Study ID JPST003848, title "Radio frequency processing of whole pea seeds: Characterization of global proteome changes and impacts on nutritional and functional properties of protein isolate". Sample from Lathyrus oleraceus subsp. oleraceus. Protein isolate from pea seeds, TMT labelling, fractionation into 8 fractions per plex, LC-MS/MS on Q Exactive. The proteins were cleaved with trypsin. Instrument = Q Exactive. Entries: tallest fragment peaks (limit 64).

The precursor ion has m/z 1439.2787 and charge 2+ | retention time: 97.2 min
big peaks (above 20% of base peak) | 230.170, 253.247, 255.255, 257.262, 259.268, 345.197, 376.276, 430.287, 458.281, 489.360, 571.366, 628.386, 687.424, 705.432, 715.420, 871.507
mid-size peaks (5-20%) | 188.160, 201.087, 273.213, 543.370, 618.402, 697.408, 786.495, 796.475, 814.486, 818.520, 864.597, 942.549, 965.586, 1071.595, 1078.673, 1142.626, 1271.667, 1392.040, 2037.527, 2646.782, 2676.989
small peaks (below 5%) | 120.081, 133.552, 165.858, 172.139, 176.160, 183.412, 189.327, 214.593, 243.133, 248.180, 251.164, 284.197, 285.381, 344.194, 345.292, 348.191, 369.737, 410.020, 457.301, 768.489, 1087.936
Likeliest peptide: (tmt)-DILGSVGAEAEDGNIELFLSEIK(tmt)
P(correct): 99%
Modifications: a TMT 6/10/11-plex tag on the N-terminus and a TMT 6/10/11-plex tag on K23 | Elemental formula: C122[13C]8H211N27[15N]2O43 | Bond coverage: 18 of 22 | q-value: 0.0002 | Protein match: Uncharacterized protein (KIW84_062186, A0A9D5A5H5) | Residues: 25-47 | Observed mass: 2876.543 Da | Residues whose order the peaks leave open: D12-E16
Fragment annotation: imm. F (120.08); int. AE (201.09); cleaved tag (230.17); int. IE (243.13); int. ILG (284.20); b1 (345.20); int. FLS (348.19); y1 (376.28); a2 (430.29); b2 (458.28); y2 (489.36); a3 (543.37); b3 (571.37); y3 (618.40); b4 (628.39); y4-18 (687.42); b5-18 (697.41); y4 (705.43); b5 (715.42); a6 (786.50); b6-18 (796.48); b6 (814.49); y5 (818.52); b7 (871.51); b8 (942.55); y6 (965.59); b9 (1071.60); y7 (1078.67); b10 (1142.63); b11 (1271.67)